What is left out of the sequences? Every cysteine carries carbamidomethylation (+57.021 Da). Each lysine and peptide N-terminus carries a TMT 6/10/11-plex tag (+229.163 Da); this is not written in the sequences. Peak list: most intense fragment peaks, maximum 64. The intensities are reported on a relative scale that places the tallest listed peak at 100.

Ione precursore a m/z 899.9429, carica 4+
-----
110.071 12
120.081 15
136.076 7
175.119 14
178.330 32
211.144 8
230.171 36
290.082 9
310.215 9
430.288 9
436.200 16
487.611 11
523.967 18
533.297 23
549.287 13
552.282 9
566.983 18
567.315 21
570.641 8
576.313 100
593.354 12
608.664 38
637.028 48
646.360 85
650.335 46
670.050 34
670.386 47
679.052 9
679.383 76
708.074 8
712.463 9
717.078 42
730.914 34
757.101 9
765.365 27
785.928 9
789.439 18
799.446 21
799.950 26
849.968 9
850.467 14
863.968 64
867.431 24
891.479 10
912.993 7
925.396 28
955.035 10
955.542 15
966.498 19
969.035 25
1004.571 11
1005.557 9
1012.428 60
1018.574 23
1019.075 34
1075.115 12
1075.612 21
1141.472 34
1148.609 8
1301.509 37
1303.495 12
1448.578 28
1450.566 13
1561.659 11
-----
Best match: TVYCNVHKHEPLVLFCESCDTLTCR (confident)
Elemental formula: C149[13C]8H248N40[15N]2O46S4 | Calculated mass: 3595.7450 Da | Error: -0.7 ppm | Explained intensity: 74% | Bond coverage: 21 of 24 | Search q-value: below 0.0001 | Source protein: Transcription intermediary factor 1-beta (TRIM28, Q13263) | Residues: 206-230 | Order taken from the database: T1-V2, C4-N5, T23-C24
Annotation: 110.071 imm(H); 120.081 imm(F); 136.076 imm(Y); 175.119 y1; 211.144 int PL; 230.171 tag ion; 290.082 int CE; 310.215 int PLV; 430.288 b2; 436.200 y3; 487.611 b8 3+; 533.297 b9 3+; 549.287 y4; 552.282 b7 2+; 576.313 b10 3+; 593.354 b3; 608.664 b11 3+; 646.360 b12 3+; 650.335 y5; 679.383 b13 3+; 717.078 b14 3+; 730.914 b8 2+; 765.365 y6; 799.446 b9 2+; 799.950 b9 2+ isotope; 863.968 b10 2+; 867.431 b5; 891.479 b18 3+; 925.396 y7; 966.498 b6; 969.035 b12 2+; 1012.428 y8; 1018.574 b13 2+; 1019.075 b13 2+ isotope; 1075.115 b14 2+; 1075.612 b14 2+ isotope; 1141.472 y9; 1301.509 y10; 1448.578 y11; 1561.659 y12

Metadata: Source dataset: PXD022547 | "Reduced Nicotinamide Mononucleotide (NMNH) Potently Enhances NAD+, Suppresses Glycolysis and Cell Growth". Derived from Homo sapiens. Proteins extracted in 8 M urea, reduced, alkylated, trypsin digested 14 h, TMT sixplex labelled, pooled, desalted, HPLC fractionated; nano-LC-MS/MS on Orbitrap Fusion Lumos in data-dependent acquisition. Experimental condition: material: cultured cells. The proteins underwent trypsin digestion. Data were collected with HCD fragmentation on Orbitrap Fusion Lumos.